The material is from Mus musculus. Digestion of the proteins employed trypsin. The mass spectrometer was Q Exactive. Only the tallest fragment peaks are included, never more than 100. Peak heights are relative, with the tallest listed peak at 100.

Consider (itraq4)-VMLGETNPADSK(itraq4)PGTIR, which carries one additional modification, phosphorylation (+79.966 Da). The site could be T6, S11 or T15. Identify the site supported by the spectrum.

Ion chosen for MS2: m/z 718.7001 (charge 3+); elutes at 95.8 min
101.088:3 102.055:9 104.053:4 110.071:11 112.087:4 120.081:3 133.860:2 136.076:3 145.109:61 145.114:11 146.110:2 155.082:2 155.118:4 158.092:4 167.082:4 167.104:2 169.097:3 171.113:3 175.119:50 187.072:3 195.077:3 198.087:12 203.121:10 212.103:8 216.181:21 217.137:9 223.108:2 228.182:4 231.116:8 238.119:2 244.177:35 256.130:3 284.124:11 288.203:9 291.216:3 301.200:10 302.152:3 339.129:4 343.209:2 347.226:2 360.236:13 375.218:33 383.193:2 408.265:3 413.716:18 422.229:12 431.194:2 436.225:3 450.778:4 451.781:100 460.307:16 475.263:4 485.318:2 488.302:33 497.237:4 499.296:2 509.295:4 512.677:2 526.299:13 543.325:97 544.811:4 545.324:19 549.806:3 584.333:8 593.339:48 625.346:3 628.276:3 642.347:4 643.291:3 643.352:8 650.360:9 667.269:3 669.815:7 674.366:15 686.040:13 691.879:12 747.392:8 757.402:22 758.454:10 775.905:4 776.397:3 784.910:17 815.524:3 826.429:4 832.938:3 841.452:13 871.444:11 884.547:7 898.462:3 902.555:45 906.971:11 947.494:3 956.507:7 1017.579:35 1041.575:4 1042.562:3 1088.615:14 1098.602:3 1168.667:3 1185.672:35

There is a fit between y7^2 at 451.781, y10^2 at 593.339 and y7 at 902.555 and T6, and none between y7^2 at 451.781, y10^2 at 593.339 and y7 at 902.555 and S11. The ions y7^2 at 451.781, y5 at 543.325 and y10^2 at 593.339 fit T6 and not T15. The modification is placed on T6, which gives (itraq4)-VMLGET(ph)NPADSK(itraq4)PGTIR.

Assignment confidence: secure
Labelled peaks:
451.781  y7^2
543.325  y5
145.109  cleaved tag
175.119  y1
593.339  y10^2
902.555  y7
1185.672  y10
1017.579  y8
244.177  b1
375.218  b2
488.302  b3
757.402  b6-H3PO4
216.181  a1
545.324  b4
784.910  y14-H3PO4^2
460.307  a3
674.366  b5
1088.615  y9
841.452  y15-H3PO4^2
686.040  parent-H3PO4^3
526.299  y5-NH3
360.236  int SK(itraq4)
691.879  y12-H3PO4^2
871.444  b7-H3PO4
284.124  int PAD
906.971  y16-H3PO4^2
102.055  imm(E)
650.360  y11^2
288.203  y2
643.352  int PADSK(itraq4)
212.103  int NP
584.333  y10-H2O^2
884.547  y7-H2O
158.092  y1-NH3
509.295  y8^2
475.263  int DSK(itraq4)
104.053  imm(M)
112.087  imm(R-NH3)
544.811  y9^2
169.097  int PA
302.152  int MLG
408.265  y6^2
256.130  int PGT
815.524  y6
171.113  int LG
187.072  int GE
347.226  a2
238.119  int PGT-H2O
431.194  int MLGE
155.082  int PG
146.110  cleaved tag 13C